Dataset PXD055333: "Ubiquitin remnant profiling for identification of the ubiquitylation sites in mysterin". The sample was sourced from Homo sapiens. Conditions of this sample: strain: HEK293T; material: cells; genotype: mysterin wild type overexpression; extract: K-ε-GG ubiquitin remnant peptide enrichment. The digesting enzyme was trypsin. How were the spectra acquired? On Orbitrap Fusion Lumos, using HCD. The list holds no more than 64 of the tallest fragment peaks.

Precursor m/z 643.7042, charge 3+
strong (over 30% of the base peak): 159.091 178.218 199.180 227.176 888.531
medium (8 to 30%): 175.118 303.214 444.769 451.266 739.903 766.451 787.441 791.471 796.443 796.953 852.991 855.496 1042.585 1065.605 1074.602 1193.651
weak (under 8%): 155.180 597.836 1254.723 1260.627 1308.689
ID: IGIK(+114.04)ESLWPFLIDKR
Confidence: 90%
Calculated mass: 1928.0884 Da | Matched intensity: 36% | Bond coverage: 5 of 14 | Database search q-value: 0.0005 | Protein: Methionine adenosyltransferase 2 subunit beta (MAT2B, Q9NZL9)
Identified fragments: y7 = 888.53; immonium W = 159.09; y2 = 303.21; y7++ = 444.77; b7 = 855.50; y1 = 175.12; y6 = 791.47; y8 = 1074.60